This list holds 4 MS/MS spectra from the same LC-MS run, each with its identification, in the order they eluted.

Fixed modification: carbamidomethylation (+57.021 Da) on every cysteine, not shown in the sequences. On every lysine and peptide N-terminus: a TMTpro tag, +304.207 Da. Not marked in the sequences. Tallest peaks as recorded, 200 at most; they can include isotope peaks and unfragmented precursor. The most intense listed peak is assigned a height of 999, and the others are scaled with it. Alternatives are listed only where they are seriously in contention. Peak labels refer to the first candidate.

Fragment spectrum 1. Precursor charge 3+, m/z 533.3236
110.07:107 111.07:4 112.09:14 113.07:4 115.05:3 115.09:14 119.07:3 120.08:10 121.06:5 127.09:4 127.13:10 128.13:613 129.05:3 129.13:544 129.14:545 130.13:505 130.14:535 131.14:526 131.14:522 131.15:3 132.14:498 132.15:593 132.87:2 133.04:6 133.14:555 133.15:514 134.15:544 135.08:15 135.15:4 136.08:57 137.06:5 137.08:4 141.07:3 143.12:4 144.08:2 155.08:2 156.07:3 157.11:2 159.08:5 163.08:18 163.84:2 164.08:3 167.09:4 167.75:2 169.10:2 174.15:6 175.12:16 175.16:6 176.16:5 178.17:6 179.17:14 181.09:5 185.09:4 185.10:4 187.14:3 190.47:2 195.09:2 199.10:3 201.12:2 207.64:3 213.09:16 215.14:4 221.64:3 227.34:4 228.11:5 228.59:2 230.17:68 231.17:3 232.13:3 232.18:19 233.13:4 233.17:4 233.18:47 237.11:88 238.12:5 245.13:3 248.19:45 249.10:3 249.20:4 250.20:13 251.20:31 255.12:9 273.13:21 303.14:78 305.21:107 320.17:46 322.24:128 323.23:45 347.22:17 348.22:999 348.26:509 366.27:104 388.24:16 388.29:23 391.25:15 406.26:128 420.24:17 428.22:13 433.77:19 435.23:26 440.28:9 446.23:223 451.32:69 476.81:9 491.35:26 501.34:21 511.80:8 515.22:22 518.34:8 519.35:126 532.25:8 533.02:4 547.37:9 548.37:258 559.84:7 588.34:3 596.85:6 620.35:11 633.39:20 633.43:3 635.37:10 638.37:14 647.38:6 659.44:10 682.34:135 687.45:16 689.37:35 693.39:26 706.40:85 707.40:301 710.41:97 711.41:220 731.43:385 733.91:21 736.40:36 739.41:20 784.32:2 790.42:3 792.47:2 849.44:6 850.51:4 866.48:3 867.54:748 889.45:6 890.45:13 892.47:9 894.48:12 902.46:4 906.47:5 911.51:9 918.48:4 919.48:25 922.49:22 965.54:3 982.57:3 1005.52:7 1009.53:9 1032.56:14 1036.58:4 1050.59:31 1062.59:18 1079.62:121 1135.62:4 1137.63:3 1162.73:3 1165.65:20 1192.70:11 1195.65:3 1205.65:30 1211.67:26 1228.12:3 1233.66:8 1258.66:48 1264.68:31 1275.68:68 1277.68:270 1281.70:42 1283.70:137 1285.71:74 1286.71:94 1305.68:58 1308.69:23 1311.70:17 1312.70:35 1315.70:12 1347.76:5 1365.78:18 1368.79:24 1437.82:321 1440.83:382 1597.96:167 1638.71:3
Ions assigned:
* 451.32 = y1
* 548.37 = y2
* 867.54 = y4
* 982.57 = y5
* 1079.62 = y6
* 1192.70 = y7
* 596.85 = y7++
* 406.26 = b1
* 519.35 = b2
* 731.43 = b4
* 1050.59 = b6
* 687.45 = y3-NH3
* 850.51 = y4-NH3
* 965.54 = y5-NH3
* 1062.59 = y6-NH3
* 588.34 = y7-NH3++
* 501.34 = b2-H2O
* 491.35 = a2
* 1597.96 = precursor
* 532.25 = internal PDYR
* 112.09 = immonium R-NH3
* 136.08 = immonium Y
* 305.21 = cleaved tag
* 127.13 = reporter ion
* 128.13 = reporter ion
* 129.13 = reporter ion
* 129.14 = reporter ion
* 130.13 = reporter ion
* 130.14 = reporter ion
* 131.14 = reporter ion
* 131.14 = reporter ion
* 131.15 = reporter ion
* 132.14 = reporter ion
* 132.15 = reporter ion
* 133.14 = reporter ion
* 133.15 = reporter ion
* 134.15 = reporter ion
* 135.15 = reporter ion
* 137.08 = immonium Y isotope
Sequence: TIPDYRPK
ID confidence: firm
Also possible: none close
PTMs: only the fixed ones

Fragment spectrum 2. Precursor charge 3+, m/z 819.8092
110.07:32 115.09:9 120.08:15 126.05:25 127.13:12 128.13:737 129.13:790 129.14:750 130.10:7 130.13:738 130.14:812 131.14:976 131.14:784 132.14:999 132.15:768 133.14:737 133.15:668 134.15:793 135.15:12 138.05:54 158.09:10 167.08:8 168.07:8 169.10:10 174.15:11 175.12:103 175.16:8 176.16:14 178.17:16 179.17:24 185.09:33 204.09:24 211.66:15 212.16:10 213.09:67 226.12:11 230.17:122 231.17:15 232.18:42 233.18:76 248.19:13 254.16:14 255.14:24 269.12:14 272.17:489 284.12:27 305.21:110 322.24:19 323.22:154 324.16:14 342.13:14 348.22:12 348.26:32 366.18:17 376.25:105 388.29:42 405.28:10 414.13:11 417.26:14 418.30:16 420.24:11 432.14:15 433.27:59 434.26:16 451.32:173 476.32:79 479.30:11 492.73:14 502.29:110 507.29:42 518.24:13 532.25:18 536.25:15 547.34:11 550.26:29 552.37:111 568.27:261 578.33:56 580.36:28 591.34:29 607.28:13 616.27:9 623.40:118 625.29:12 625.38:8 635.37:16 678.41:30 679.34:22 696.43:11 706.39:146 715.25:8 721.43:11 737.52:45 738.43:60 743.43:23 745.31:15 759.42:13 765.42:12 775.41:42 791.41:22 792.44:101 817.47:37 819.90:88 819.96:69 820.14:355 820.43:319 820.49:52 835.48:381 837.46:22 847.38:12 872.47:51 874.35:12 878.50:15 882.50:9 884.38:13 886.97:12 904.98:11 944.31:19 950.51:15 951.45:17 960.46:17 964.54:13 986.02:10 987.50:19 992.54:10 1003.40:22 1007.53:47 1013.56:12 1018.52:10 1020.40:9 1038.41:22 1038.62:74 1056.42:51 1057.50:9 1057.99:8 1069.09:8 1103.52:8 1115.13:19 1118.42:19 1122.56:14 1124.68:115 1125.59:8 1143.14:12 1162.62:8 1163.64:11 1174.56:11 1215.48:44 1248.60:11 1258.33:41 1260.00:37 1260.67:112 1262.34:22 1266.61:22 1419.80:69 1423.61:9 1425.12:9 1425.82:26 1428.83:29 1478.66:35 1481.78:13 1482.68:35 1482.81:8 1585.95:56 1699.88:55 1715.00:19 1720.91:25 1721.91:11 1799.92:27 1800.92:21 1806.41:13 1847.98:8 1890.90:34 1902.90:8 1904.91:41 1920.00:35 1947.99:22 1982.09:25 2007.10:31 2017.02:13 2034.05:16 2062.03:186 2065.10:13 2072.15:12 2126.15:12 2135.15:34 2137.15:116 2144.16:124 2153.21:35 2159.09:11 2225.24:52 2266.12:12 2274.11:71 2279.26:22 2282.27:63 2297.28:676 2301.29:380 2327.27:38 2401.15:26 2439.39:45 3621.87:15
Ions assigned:
* 451.32 = y1
* 580.36 = y2
* 743.43 = y3
* 872.47 = y4
* 987.50 = y5
* 1419.80 = y6
* 1720.91 = y8
* 737.52 = b1
* 1038.62 = b3
* 1585.95 = b5
* 1715.00 = b6
* 2007.10 = b8
* 305.21 = cleaved tag
* 127.13 = reporter ion
* 128.13 = reporter ion
* 129.13 = reporter ion
* 129.14 = reporter ion
* 130.13 = reporter ion
* 130.14 = reporter ion
* 131.14 = reporter ion
* 131.14 = reporter ion
* 132.14 = reporter ion
* 132.15 = reporter ion
* 133.14 = reporter ion
* 133.15 = reporter ion
* 134.15 = reporter ion
* 135.15 = reporter ion
* 1721.91 = y8 isotope
Sequence: KWDKDEYEK
ID confidence: good
Also possible: none close
PTMs: only the fixed ones

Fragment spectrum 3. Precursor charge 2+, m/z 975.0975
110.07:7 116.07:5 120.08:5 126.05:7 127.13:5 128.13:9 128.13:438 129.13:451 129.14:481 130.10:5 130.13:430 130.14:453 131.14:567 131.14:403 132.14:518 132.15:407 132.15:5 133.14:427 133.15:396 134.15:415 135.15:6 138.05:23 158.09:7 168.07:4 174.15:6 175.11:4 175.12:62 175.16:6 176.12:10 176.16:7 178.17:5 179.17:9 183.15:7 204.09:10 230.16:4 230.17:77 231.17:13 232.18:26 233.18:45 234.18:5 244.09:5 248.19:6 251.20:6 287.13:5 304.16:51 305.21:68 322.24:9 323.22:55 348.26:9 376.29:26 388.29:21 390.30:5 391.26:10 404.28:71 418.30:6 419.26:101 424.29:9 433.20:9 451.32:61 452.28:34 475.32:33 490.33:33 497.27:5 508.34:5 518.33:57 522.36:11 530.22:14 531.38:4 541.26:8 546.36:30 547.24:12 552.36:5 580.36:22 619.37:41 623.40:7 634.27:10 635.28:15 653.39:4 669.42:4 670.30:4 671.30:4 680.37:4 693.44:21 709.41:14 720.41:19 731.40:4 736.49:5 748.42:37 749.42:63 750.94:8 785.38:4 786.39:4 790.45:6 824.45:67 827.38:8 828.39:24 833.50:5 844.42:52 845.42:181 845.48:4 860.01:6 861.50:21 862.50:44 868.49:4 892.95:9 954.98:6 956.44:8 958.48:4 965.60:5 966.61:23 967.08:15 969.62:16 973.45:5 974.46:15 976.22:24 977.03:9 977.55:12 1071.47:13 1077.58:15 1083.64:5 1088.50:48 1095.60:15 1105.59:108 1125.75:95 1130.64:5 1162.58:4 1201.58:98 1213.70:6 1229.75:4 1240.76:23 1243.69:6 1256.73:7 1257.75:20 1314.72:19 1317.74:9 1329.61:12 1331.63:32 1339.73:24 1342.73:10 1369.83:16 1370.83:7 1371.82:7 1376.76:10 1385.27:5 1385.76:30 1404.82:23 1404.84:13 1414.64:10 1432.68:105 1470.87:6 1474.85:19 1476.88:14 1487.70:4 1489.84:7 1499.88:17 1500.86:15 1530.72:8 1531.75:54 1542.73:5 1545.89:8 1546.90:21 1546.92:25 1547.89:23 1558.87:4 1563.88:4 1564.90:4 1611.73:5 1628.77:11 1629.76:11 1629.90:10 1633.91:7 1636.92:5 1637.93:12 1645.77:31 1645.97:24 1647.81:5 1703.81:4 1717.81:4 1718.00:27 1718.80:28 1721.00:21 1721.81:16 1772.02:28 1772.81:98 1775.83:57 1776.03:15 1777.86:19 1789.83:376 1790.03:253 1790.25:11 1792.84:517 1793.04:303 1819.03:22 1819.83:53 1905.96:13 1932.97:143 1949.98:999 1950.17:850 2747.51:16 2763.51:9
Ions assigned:
* 451.32 = y1
* 580.36 = y2
* 693.44 = y3
* 1125.75 = y4
* 404.28 = b1
* 475.32 = b2
* 546.36 = b3
* 709.41 = b4
* 824.45 = b5
* 1369.83 = b7
* 376.29 = a1
* 305.21 = cleaved tag
* 127.13 = reporter ion
* 128.13 = reporter ion
* 128.13 = reporter ion
* 129.13 = reporter ion
* 129.14 = reporter ion
* 130.13 = reporter ion
* 130.14 = reporter ion
* 131.14 = reporter ion
* 131.14 = reporter ion
* 132.14 = reporter ion
* 132.15 = reporter ion
* 132.15 = reporter ion
* 133.14 = reporter ion
* 133.15 = reporter ion
* 134.15 = reporter ion
* 135.15 = reporter ion
* 1370.83 = b7 isotope
Sequence: VAAYDKLEK
ID confidence: good
Also possible: none close
PTMs: only the fixed ones
Probable co-eluting peptide: NVTELNEPLSNEER/2 at m/z 974.50, with y1 175.12, y2 304.16, y3 433.20, b2 518.33, y4 547.24, b3 619.37, y5 634.27, b4 748.42, y7 844.42, b5 861.50, y8 973.45, b9 1314.72

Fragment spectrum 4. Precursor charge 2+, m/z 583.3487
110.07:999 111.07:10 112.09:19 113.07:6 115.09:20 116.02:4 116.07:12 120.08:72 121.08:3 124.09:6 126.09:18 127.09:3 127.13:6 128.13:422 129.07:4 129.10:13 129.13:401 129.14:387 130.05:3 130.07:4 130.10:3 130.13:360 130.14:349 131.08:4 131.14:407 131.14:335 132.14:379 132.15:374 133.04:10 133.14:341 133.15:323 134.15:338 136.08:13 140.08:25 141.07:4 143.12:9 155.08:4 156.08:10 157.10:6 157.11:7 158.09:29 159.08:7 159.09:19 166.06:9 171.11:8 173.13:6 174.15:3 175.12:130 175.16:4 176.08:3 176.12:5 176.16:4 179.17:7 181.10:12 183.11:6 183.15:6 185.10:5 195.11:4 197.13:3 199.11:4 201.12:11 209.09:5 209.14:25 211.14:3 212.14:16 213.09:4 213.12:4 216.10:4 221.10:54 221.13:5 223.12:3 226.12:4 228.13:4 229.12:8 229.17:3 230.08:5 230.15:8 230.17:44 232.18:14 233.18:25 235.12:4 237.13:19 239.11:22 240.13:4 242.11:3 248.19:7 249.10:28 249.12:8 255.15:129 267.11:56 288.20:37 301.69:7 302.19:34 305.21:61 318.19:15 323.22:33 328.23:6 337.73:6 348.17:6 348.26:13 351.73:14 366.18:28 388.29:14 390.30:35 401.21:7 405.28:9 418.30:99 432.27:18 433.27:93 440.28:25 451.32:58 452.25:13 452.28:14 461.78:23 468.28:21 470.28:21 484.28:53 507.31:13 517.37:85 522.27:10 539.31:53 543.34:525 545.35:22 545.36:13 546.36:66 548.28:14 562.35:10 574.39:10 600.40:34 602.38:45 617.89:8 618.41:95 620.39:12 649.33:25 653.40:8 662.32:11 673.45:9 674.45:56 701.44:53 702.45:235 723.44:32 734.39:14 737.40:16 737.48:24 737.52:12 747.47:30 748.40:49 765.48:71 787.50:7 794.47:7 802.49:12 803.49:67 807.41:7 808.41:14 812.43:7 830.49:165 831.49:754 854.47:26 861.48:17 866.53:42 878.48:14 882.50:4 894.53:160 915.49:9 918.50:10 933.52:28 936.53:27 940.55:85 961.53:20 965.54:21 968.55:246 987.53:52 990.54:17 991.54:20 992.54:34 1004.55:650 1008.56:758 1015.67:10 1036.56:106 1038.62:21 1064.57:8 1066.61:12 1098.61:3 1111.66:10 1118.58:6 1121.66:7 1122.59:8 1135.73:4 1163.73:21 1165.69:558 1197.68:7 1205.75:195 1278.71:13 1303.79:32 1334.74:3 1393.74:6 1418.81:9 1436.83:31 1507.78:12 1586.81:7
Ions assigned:
* 175.12 = y1
* 401.21 = y3
* 548.28 = y4
* 649.33 = y5
* 748.40 = y6
* 418.30 = b1
* 517.37 = b2
* 618.41 = b3
* 765.48 = b4
* 894.53 = b5
* 157.11 = y1-H2O
* 158.09 = y1-NH3
* 255.15 = y2-NH3
* 600.40 = b3-H2O
* 747.47 = b4-H2O
* 390.30 = a1
* 737.48 = a4
* 866.53 = a5
* 1165.69 = precursor
* 112.09 = immonium R-NH3
* 120.08 = immonium F
* 305.21 = cleaved tag
* 127.13 = reporter ion
* 128.13 = reporter ion
* 129.13 = reporter ion
* 129.14 = reporter ion
* 130.13 = reporter ion
* 130.14 = reporter ion
* 131.14 = reporter ion
* 131.14 = reporter ion
* 132.14 = reporter ion
* 132.15 = reporter ion
* 133.14 = reporter ion
* 133.15 = reporter ion
* 134.15 = reporter ion
* 121.08 = immonium F isotope
* 176.12 = y1 isotope
Sequence: LVTFEPR
ID confidence: good
Also possible: none close
PTMs: only the fixed ones

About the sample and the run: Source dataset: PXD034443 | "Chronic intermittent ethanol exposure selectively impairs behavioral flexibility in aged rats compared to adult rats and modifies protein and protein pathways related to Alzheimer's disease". Sample: Rattus norvegicus. Sample conditions: material: hippocampus; time: aged (70 weeks old at start); tmt mix: ethanol gavage and water gavage rats; fraction: 10. enzyme=trypsin. What were the spectra measured on? Q Exactive HF.